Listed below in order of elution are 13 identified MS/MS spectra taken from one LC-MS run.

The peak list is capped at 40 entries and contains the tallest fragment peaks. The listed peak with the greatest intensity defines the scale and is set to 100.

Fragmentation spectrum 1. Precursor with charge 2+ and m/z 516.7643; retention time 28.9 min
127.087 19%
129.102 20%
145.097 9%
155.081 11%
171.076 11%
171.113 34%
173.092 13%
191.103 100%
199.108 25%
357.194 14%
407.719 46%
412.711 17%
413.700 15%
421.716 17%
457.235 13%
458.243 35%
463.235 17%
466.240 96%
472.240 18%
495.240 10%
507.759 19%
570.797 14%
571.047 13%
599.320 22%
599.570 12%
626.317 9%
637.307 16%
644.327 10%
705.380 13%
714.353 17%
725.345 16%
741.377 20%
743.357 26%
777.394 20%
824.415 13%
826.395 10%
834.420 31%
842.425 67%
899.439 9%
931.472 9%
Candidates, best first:
- TPEEKSAVTA (prob. 0.99)
Molecular formula: C43H73N11O18
Error: +0.5 ppm
Backbone bonds with an ion: 6 of 9
Protein: Hemoglobin subunit beta (HBB, P68871)
Peak assignments:
y2: 191.103
y9++: 466.240
b8: 842.425
a2: 171.113
y8: 834.420
b7: 743.357
b2: 199.108
p-H2O++: 507.759
b9++: 472.240
b8-H2O++: 412.711
b8++: 421.716
b9-H2O++: 463.235
b7-H2O: 725.345
y2-H2O: 173.092
y9-H2O++: 457.235
y7: 705.380
b8-H2O: 824.415
y9: 931.472

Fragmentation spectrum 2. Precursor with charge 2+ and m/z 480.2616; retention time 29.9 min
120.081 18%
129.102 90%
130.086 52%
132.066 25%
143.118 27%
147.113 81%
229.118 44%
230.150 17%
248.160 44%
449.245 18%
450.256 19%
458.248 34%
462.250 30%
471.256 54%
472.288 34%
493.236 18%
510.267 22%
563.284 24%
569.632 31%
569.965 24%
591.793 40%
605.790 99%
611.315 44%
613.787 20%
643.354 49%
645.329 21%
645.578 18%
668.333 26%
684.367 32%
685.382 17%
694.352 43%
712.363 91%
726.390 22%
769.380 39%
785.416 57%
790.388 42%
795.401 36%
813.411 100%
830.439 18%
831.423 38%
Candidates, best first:
- (pyro)-QERITTTK (prob. 0.99)
Molecular formula: C40H70N12O15
Error: +0.3 ppm
Backbone bonds with an ion: 4 of 7
Protein: ATP synthase F(1) complex subunit beta, mitochondrial (ATP5F1B, P06576)
Peak assignments:
b7: 813.411
b6: 712.363
y1-H2O: 129.102
y1: 147.113
a7: 785.416
p-H2O++: 471.256
y1-NH3: 130.086
y2: 248.160
b5: 611.315
b6-H2O: 694.352
b7-H2O: 795.401
internal-RITT: 472.288
a6: 684.367
b4: 510.267
y4: 450.256
b4-NH3: 493.236
y2-H2O: 230.150

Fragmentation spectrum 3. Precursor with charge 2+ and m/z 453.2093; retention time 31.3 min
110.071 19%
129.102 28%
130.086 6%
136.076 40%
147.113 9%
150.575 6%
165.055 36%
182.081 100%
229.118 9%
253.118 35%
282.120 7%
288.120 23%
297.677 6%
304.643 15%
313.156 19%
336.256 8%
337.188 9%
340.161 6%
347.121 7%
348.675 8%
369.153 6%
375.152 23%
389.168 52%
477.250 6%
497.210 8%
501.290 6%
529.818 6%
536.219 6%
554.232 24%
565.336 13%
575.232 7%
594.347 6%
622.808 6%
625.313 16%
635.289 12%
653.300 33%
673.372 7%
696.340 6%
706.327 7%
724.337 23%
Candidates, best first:
- GSHSQGVAY (prob. 0.99)
Molecular formula: C38H56N12O14
Error: +0.2 ppm
Backbone bonds with an ion: 6 of 8
Protein: Basement membrane-specific heparan sulfate proteoglycan core protein (HSPG2, P98160)
Peak assignments:
y1: 182.081
Imm-Y: 136.076
y2: 253.118
b7: 653.300
b6: 554.232
b8: 724.337
Imm-H: 110.071
b7-H2O: 635.289
b5: 497.210
b3: 282.120
b8-H2O: 706.327
b4: 369.153
b6-H2O: 536.219
a8: 696.340

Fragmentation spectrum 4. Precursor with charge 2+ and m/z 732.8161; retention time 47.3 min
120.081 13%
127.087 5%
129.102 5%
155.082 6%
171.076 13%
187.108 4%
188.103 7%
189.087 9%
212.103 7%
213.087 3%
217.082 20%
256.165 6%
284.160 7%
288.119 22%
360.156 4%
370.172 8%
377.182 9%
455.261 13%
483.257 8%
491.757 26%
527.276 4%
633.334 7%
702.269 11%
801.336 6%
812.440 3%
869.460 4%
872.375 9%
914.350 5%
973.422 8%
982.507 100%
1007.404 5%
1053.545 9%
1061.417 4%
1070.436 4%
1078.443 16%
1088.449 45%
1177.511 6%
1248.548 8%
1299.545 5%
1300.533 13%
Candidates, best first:
- SEAVADREDDPNF (prob. 0.99)
Molecular formula: C60H89N17O26
Error: +0.8 ppm
Backbone bonds with an ion: 7 of 12
Protein: Glutamate dehydrogenase 1, mitochondrial (GLUD1, P00367)
Peak assignments:
b10: 1088.449
b3: 288.119
b2: 217.082
y9: 1078.443
Imm-F: 120.081
y3: 377.182
a2: 189.087
b9: 973.422
y11: 1248.548
y10: 1177.511
y8: 1007.404
b12: 1299.545
y3-NH3: 360.156
b10-H2O: 1070.436
y9-NH3: 1061.417

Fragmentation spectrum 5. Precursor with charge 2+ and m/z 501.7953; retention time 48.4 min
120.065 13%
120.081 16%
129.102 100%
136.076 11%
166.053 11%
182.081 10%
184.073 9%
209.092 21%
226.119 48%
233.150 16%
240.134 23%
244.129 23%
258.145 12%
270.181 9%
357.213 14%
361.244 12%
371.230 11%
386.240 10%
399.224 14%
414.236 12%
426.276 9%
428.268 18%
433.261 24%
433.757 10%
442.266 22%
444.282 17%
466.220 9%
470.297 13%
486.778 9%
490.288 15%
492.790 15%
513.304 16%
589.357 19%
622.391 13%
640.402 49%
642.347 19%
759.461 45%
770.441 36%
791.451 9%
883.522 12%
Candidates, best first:
- DKGLVEKLT (prob. 0.99)
Molecular formula: C44H79N11O15
Error: +0.3 ppm
Backbone bonds with an ion: 7 of 8
Protein: Trifunctional enzyme subunit alpha, mitochondrial (HADHA, P40939)
Peak assignments:
b2-H2O: 226.119
y7: 759.461
b7: 770.441
b8-H2O++: 433.261
b2: 244.129
internal-EK-H2O: 240.134
b8++: 442.266
b6: 642.347
y5: 589.357
y8++: 444.282
y2: 233.150
b5: 513.304
y4: 490.288
p-H2O++: 492.790
internal-VEK: 357.213
internal-GLVE: 399.224
y1: 120.065
internal-LVEK: 470.297
internal-EK: 258.145
y3: 361.244
b4: 414.236
b8: 883.522
y7-H2O++: 371.230
a4: 386.240
b8-NH3++: 433.757
internal-GLV: 270.181

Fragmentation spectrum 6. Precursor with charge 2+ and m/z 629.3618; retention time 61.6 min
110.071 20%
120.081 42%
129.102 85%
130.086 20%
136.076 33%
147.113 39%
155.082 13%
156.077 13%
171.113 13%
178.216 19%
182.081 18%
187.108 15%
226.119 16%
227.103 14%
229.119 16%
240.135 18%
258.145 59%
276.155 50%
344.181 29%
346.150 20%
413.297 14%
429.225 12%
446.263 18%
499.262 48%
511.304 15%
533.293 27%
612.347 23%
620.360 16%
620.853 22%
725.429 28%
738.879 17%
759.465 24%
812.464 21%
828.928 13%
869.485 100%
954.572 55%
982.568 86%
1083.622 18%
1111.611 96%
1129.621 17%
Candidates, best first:
- RVQDILSGIEK (prob. 0.99)
Molecular formula: C54H96N16O18
Error: +0.2 ppm
Backbone bonds with an ion: 7 of 10
Protein: Fibronectin type III domain-containing protein 3B (FNDC3B, Q53EP0)
Peak assignments:
b8: 869.485
b10: 1111.611
b9: 982.568
y1-H2O: 129.102
y2-H2O: 258.145
a9: 954.572
y2: 276.155
b4: 499.262
y1: 147.113
b6: 725.429
y5: 533.293
y7: 759.465
b5: 612.347
p-NH3++: 620.853
b7: 812.464
y1-NH3: 130.086
a10: 1083.622
y4: 446.263
p-H2O++: 620.360
internal-DI: 229.119
internal-GI: 171.113

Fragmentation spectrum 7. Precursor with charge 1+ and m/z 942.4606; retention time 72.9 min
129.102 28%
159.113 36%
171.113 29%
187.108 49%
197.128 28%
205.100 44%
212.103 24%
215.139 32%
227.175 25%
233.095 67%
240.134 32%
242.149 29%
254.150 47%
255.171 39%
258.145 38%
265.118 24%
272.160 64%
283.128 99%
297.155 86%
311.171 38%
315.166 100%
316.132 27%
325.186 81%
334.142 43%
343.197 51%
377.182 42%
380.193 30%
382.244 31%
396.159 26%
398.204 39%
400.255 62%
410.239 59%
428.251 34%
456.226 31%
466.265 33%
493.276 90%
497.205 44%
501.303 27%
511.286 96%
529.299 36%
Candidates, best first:
- SVAGLTMTY (prob. 0.99)
Molecular formula: C41H67N9O14S
Error: +0.5 ppm
Backbone bonds with an ion: 6 of 8
Protein: Solute carrier organic anion transporter family member 1B1 (SLCO1B1, Q9Y6L6)
Peak assignments:
b4: 315.166
y2: 283.128
b6-H2O: 511.286
b4-H2O: 297.155
internal-GLT: 272.160
a5: 400.255
b5-H2O: 410.239
internal-AGLT: 343.197
b2: 187.108
internal-GLT-H2O: 254.150
y4-H2O: 497.205
internal-TMT: 334.142
b3: 258.145
b6: 529.299
a2: 159.113
b5: 428.251
internal-AGL: 242.149
internal-TMT-H2O: 316.132
a6: 501.303
y3-H2O: 396.159
y2-H2O: 265.118

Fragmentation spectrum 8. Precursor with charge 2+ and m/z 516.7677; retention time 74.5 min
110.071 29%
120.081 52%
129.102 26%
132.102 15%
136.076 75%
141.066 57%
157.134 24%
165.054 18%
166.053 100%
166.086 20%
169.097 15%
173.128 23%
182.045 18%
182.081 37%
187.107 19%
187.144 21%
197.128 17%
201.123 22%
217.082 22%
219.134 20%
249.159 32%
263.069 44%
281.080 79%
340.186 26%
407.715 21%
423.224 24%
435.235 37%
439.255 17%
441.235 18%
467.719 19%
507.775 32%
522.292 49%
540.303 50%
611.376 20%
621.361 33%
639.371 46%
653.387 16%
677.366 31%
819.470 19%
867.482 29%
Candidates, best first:
- VPLETVLDM(ox) (prob. 0.99)
Molecular formula: C45H77N9O16S
Error: -0.1 ppm
Backbone bonds with an ion: 6 of 8
Protein: Adenylate kinase isoenzyme 1 (AK1, P00568)
Peak assignments:
y1: 166.053
y2: 281.080
b5: 540.303
b5-H2O: 522.292
b6: 639.371
y2-H2O: 263.069
b6-H2O: 621.361
b8: 867.482
internal-PLE: 340.186
y2-CH4SO: 217.082
a6: 611.376
internal-PLET: 441.235
b4: 439.255
b2: 197.128
internal-PLETVL: 653.387

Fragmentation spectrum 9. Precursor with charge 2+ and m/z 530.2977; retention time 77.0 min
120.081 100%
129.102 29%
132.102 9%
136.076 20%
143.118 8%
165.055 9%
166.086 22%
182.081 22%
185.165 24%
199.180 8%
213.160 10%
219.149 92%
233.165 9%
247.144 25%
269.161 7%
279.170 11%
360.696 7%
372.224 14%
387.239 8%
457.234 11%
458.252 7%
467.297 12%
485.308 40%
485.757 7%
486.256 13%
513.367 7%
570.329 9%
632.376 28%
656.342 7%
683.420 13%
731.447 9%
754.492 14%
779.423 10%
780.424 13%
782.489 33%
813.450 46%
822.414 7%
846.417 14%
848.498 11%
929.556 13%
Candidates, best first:
- FVSGVKIFY (prob. 0.99)
Molecular formula: C54H78N10O12
Error: +0.7 ppm
Backbone bonds with an ion: 4 of 8
Protein: S-adenosyl-L-methionine-dependent tRNA 4-demethylwyosine synthase TYW1 (TYW1, Q9NV66)
Peak assignments:
Imm-F: 120.081
a2: 219.149
y7: 813.450
b2: 247.144
y1: 182.081
Imm-Y: 136.076
internal-SGVK: 372.224
b7: 731.447
y4: 570.329

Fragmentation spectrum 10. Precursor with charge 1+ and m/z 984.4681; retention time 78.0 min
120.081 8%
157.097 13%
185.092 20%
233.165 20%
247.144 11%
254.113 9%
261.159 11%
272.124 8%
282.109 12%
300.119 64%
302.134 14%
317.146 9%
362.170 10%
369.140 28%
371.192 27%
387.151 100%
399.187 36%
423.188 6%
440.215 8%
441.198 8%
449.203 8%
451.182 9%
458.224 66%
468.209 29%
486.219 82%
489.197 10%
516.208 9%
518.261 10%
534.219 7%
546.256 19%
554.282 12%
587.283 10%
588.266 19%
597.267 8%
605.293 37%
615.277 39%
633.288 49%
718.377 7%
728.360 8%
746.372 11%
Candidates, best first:
- SPSDVFIGY (prob. 0.99)
Molecular formula: C46H65N9O15
Error: +0.8 ppm
Backbone bonds with an ion: 6 of 8
Protein: E3 ubiquitin-protein ligase RNF213 (RNF213, Q63HN8)
Peak assignments:
b4: 387.151
b5: 486.219
a5: 458.224
internal-PSD: 300.119
b6: 633.288
b6-H2O: 615.277
a6: 605.293
internal-PSDV: 399.187
b5-H2O: 468.209
b4-H2O: 369.140
internal-FI-CO: 233.165
b2: 185.092
internal-PSDVF: 546.256
internal-SDV: 302.134
a2: 157.097
internal-PSD-H2O: 282.109
b7: 746.372
internal-VF: 247.144
internal-FI: 261.159
internal-DVF: 362.170
b3: 272.124
Imm-F: 120.081
internal-SDVF: 449.203
b7-H2O: 728.360
a7: 718.377

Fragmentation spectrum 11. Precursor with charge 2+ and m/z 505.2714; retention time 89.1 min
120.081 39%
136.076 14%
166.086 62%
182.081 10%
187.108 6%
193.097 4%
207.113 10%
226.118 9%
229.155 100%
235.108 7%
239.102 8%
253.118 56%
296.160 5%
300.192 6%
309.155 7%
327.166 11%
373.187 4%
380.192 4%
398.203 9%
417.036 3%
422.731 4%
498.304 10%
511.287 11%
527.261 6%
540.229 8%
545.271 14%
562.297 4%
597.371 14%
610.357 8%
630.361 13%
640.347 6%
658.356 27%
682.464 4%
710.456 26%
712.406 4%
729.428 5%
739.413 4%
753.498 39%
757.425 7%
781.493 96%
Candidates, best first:
- FPQTALVSF (prob. 0.99)
Molecular formula: C49H72N10O13
Error: +0.2 ppm
Backbone bonds with an ion: 5 of 8
Protein: ER membrane protein complex subunit 1 (EMC1, Q8N766)
Peak assignments:
y1: 166.086
y2: 253.118
Imm-F: 120.081
b6: 658.356
b5: 545.271
a6: 630.361
internal-PQTAL: 511.287
internal-PQT: 327.166
internal-PQTA: 398.203
internal-PQTALV: 610.357
b7: 757.425
y2-H2O: 235.108
internal-PQT-H2O: 309.155
b6-H2O: 640.347
internal-LVS: 300.192
b5-H2O: 527.261
a7: 729.428
b7-H2O: 739.413
b3: 373.187

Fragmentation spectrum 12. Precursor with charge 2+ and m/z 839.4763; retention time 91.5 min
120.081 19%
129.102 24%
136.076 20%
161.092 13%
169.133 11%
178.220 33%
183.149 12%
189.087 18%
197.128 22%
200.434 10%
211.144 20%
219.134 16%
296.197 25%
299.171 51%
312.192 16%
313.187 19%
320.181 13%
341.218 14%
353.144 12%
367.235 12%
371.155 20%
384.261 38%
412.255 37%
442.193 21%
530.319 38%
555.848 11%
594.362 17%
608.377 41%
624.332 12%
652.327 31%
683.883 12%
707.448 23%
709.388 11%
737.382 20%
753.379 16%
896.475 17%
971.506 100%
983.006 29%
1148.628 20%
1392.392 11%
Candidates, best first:
- IAAGVPVVPGTDAPITSL (prob. 0.90)
Molecular formula: C76H128N18O24
Error: +1.9 ppm
Backbone bonds with an ion: 7 of 17
Protein: Pyruvate carboxylase, mitochondrial (PC, P11498)
Peak assignments:
y10: 971.506
internal-AAGV: 299.171
b7: 608.377
y5: 530.319
a5: 384.261
b5: 412.255
internal-VPV: 296.197
b8: 707.448
internal-PGTDA: 442.193
internal-PGTD: 371.155
b13: 1148.628
b4: 313.187
y2: 219.134
internal-PIT: 312.192
y3: 320.181

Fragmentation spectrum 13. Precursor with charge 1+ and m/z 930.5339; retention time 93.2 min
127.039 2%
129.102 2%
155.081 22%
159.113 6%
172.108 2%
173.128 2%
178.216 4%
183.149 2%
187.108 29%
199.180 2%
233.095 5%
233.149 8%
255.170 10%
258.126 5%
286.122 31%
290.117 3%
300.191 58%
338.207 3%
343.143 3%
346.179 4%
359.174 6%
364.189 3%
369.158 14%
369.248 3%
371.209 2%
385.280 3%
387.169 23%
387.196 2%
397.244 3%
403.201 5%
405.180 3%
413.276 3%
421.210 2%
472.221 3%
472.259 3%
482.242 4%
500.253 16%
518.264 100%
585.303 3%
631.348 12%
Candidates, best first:
- SVIIPGMTL (prob. 0.99)
Molecular formula: C42H75N9O12S
Error: +1.1 ppm
Backbone bonds with an ion: 6 of 8
Protein: Tubby-related protein 3 (TULP3, O75386)
Peak assignments:
y5: 518.264
b3: 300.191
internal-PGM: 286.122
b2: 187.108
internal-PGMT: 387.169
internal-PG: 155.081
y5-H2O: 500.253
y6: 631.348
y2: 233.149
a2: 159.113
y4-H2O: 403.201
internal-MT: 233.095
y3-H2O: 346.179
y3: 364.189
internal-GMT: 290.117
b4: 413.276
a4: 385.280
y4: 421.210

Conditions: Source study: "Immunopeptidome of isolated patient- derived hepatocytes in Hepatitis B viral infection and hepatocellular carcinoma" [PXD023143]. This one is from Homo sapiens. Recorded for this sample: extract: HLA-I bound peptides (immunoprecipitation). No protease was added before measurement. The instrument was Orbitrap Fusion Lumos, and the fragmentation method was HCD.